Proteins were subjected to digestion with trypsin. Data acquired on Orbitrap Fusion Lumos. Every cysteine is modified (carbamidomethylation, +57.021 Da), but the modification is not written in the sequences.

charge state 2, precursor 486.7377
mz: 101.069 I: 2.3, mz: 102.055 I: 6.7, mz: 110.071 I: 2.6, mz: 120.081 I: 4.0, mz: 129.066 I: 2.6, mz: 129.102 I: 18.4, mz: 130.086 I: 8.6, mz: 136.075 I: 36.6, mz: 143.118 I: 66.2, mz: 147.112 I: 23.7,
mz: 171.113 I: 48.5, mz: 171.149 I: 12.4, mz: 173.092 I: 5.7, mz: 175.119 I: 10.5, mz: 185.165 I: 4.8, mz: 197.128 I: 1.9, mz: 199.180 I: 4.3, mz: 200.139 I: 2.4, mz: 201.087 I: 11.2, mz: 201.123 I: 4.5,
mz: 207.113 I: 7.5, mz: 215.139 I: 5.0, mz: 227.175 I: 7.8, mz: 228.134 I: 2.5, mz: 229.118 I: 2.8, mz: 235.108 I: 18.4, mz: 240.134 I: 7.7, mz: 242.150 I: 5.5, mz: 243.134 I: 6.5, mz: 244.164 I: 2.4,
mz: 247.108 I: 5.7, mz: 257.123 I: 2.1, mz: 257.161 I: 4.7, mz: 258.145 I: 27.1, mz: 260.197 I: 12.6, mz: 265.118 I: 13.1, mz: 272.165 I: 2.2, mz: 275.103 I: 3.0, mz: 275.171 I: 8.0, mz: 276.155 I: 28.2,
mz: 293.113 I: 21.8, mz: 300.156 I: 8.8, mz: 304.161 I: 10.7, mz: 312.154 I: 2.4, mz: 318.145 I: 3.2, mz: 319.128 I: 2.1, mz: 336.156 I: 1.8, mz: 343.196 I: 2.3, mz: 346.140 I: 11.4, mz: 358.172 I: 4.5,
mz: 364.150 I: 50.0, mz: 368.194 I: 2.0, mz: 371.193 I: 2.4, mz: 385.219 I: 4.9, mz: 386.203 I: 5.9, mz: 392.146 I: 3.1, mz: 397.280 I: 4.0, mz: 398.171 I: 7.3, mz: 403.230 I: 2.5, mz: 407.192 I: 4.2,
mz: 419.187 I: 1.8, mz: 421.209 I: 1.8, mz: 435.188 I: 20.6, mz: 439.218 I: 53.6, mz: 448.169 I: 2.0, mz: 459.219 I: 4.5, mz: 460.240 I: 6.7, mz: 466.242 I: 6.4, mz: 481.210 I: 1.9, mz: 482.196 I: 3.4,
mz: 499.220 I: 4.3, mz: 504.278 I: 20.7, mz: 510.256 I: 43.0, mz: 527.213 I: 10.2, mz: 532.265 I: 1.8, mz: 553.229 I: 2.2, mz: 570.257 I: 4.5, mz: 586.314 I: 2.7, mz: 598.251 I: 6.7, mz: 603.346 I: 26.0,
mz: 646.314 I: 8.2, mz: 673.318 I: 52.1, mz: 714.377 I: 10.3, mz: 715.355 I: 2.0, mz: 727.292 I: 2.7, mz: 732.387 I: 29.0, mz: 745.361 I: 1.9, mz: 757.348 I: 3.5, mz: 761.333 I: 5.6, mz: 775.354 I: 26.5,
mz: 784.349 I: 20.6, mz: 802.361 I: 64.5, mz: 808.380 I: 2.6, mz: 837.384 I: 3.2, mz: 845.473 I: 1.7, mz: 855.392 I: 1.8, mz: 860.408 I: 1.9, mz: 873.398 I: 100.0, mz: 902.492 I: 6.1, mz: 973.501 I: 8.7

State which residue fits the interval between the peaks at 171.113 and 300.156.
A difference of 129.043 is observed; it matches glutamate (E), residue mass 129.043.

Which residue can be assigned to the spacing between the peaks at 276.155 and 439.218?
Difference 163.063, in line with tyrosine (Y) (residue mass 163.063).

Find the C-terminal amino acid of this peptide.
Lysine, i.e. K.

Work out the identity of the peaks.
147.112 = y1 +K, 276.155 = y2 +E, 439.218 = y3 +Y, 510.256 = y4 +A, 673.318 = y5 +Y, 802.361 = y6 +E, 873.398 = y7 +A, 171.113 = b2 +VA, 300.156 = b3 +E, 129.102 = y1-H2O, 130.086 = y1-NH3, 258.145 = y2-H2O, 421.209 = y3-H2O, 784.349 = y6-H2O, 855.392 = y7-H2O, 143.118 = a2, 173.092 = int. AE-CO, 201.087 = int. AE, 207.113 = int. YA-CO, 235.108 = int. YA, 265.118 = int. EY-CO, 275.103 = int. EY-H2O, 293.113 = int. EY, 346.140 = int. AEY-H2O, 364.150 = int. AEY, 398.171 = int. YAY, 435.188 = int. AEYA, 527.213 = int. EYAY, 102.055 = Imm-E, 136.075 = Imm-Y

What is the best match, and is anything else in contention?
VAEYAYEK, very high

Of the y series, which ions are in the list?
y1, y2, y3, y4, y5, y6 and y7.

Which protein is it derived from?
Malic enzyme (g.38905, A0A1B6G2L6, Cuerna arida), residues 595 to 602; the same sequence is also encoded elsewhere (other genes: 1).